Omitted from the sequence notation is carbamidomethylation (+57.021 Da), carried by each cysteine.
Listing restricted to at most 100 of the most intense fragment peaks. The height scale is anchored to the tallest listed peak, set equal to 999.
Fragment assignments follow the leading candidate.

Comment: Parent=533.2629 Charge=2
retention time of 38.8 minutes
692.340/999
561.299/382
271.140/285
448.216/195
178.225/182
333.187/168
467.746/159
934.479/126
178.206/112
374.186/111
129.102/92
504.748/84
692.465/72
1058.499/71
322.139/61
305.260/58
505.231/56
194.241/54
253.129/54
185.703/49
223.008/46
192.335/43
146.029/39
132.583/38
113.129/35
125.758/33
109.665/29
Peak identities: 692.340 y6, 561.299 y5, 448.216 y4, 333.187 y3, 467.746 y7++, 934.479 y7, 374.186 b2, 505.231 b3
Top hit: MK[+114.0429]MIDSAR
Certainty: 99%
Modifications: a diglycine remnant of ubiquitin on K2
Elemental formula: C42H76N14O14S2
Theoretical neutral mass: 1064.5107 Da
Mass error: +0.5 ppm
Neutral mass: 1064.511 Da

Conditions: Sample source (organism): Homo sapiens. Sample conditions: strain: HEK293T; material: cells; genotype: mysterin RING finger and RZ finger mutant (H4014N/H4509A) overexpression; extract: K-ε-GG ubiquitin remnant peptide enrichment. Digestion enzyme: trypsin. Spectra were acquired by HCD fragmentation; the instrument was Orbitrap Fusion Lumos.